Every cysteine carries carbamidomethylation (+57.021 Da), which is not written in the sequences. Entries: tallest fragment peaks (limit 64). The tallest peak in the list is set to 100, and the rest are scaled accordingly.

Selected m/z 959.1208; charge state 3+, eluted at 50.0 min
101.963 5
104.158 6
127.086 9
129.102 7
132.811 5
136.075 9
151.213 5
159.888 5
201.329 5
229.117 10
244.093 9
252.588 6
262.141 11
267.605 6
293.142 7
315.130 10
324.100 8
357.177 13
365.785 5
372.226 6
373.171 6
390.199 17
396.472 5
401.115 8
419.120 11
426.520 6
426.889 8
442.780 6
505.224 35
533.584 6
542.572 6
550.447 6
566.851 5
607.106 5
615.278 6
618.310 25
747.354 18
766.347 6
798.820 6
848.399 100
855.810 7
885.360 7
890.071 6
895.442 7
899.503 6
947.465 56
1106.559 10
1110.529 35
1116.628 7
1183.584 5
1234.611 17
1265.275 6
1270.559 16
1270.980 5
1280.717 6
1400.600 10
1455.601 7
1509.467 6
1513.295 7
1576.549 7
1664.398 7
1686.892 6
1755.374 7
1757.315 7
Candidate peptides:
1. GAIDAK(carb)VHSPSGALEECYVTEIDQDK - likely
2. (carb)-GAIDAKVHSPSGALEECYVTEIDQDK - unlikely
The peaks do not settle the modification site.
Protein: Filamin-A (FLNA, P21333)
Peaks accounted for (top candidate): {"y2": 262.141, "y3": 390.199, "y4": 505.224, "y5": 618.310, "y6": 747.354, "y7": 848.399, "y8": 947.465, "y9": 1110.529, "y10": 1270.559, "b4": 357.177, "b11": 1106.559, "b13": 1234.611, "y1-H2O": 129.102, "y3-NH3": 373.171, "ID internal": 229.117, "DQ internal": 244.093, "CY internal": 324.100, "EEC-H2O internal": 401.115, "EEC internal": 419.120, "immonium Y": 136.075}

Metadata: Sample source (organism): Homo sapiens. Recorded for this sample: clinical group: histologically normal; time: adult; material: CD4+ T cells; extract: SDS-PAGE gel protein fractionation; method: gel fractionation, LTQ Orbitrap Velos; fraction: 38. Cleaved with trypsin. Which fragmentation method? HCD.